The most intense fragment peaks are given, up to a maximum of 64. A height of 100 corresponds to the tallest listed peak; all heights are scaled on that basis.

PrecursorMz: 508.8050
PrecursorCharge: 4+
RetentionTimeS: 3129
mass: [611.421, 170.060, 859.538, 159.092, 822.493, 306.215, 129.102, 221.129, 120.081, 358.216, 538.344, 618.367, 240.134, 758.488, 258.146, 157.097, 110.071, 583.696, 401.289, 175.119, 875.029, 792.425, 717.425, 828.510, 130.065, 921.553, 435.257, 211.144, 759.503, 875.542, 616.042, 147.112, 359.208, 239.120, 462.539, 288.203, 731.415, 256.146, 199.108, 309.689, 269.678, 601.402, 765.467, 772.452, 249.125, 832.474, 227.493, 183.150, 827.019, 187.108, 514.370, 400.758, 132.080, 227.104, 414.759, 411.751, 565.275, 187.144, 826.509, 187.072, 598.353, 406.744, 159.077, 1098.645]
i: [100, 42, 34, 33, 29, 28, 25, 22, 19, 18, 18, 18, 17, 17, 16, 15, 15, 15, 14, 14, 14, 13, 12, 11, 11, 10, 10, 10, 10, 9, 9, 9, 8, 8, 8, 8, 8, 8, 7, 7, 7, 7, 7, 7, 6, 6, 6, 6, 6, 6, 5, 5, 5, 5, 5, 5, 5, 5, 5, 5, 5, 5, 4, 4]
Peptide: WPPGPRPLPLVGNLHLLR (very strong)
PTMs: none; Theoretical neutral mass: 2031.1894 Da; Intensity explained: 27%; Cleavages seen: 10 of 17; Protein: Cytochrome P450 2W1 (CYP2W1, F1MXW1); Organism: Bos taurus
Marked peaks:
  110.071 immonium H
  159.092 immonium W
  175.119 y1
  256.146 a2
  269.678 y4 2+
  288.203 y2
  401.289 y3
  411.751 y7 2+
  538.344 y4
  583.696 y16 3+
  616.042 y17 3+
  618.367 int(PGPRPL)
  765.467 y6
  822.493 y7
  826.509 y15 2+
  875.029 y16 2+
  921.553 y8
Probable co-eluting peptide: GVTFPLIIR, charge 2, m/z 508.32; its peaks: b2 157.097, b3 258.146, y4 514.370, y5 611.421, y6 758.488, y7 859.538

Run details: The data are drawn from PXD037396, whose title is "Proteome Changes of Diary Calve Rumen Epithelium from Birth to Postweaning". Material from Bos taurus was analysed. Experimental condition: strain: Holstein; material: rumen epithelium. Digestion enzyme: trypsin. Measured on Q Exactive HF (HCD).